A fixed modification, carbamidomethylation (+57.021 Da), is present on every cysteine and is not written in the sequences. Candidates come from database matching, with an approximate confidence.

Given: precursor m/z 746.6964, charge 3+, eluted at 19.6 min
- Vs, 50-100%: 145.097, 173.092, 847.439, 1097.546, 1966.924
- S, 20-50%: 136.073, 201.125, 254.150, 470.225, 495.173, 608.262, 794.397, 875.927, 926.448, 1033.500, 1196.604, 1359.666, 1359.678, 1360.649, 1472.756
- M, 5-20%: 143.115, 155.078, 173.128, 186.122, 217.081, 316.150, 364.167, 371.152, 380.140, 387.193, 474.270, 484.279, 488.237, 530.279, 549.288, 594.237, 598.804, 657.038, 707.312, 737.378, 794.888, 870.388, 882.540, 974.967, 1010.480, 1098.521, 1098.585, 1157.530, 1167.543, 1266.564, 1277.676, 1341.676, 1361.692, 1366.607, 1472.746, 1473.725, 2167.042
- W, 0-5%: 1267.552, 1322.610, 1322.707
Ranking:
- ATVDTYDIYVSYPHEHSLK 99%
Backbone bonds with an ion: 12 of 18
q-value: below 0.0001
Observed mass: 2237.067 Da
Fragment ions: a2 145.097; b2 173.092; internal TV-CO 173.128; internal TV 201.125; internal DT 217.081; b3-H2O 254.150; internal TVD 316.150; b4 387.193; b5-H2O 470.225; y4 484.279; b5 488.237; internal DTYD 495.173; y10²⁺ 598.804; y13²⁺ 794.397; y7 847.439; y14²⁺ 875.927; y15²⁺ 926.448; y16-H2O²⁺ 974.967; y17²⁺ 1033.500; y9 1097.546; y10 1196.604; y11-H2O 1341.676; y11 1359.666; y12 1472.756; y16 1966.924; y18 2167.042

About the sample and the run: Proteins were proteolysed with trypsin. Instrument used: TripleTOF 6600+.